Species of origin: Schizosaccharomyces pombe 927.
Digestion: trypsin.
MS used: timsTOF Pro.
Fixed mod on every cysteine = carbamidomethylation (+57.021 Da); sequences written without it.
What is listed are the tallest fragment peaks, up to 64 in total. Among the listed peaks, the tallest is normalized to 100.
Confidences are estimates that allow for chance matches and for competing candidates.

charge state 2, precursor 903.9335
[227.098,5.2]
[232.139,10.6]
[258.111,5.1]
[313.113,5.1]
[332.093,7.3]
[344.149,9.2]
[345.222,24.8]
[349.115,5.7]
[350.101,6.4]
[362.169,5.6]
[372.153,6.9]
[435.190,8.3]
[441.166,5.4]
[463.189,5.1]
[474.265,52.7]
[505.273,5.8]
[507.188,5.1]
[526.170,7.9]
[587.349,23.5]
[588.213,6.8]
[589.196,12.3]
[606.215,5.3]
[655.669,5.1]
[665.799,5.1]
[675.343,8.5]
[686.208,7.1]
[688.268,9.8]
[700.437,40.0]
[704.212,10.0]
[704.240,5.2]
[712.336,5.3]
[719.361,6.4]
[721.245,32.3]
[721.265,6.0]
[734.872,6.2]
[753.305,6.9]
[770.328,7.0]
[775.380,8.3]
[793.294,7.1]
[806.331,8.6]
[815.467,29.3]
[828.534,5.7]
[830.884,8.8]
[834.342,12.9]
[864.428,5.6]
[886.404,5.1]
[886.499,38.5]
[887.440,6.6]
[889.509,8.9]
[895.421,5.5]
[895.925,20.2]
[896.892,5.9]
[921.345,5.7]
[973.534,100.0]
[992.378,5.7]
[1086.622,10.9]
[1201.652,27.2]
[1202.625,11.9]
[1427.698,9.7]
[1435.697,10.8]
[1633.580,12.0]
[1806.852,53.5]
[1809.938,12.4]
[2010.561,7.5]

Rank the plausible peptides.
GAENSM(ox)DISADLIELGR, probability 99%

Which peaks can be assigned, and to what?
- y2, 232.14
- b3, 258.11
- internal-SM(ox)D-H2O, 332.09
- y3, 345.22
- internal-NSM(ox), 349.12
- internal-SM(ox)D, 350.10
- b4, 372.15
- b5-H2O, 441.17
- internal-SM(ox)DI, 463.19
- y4, 474.27
- y5, 587.35
- b6-H2O, 588.21
- b6-NH3, 589.20
- b6, 606.22
- y6, 700.44
- b7-NH3, 704.21
- b7, 721.25
- b8-CH4SO, 770.33
- y14²⁺, 775.38
- a8, 806.33
- y7, 815.47
- y15-H2O²⁺, 830.88
- b8, 834.34
- y8, 886.50
- parent-NH3²⁺, 895.42
- b9, 921.35
- y9, 973.53
- y10, 1086.62
- y11, 1201.65
- y13, 1435.70
- parent, 1806.85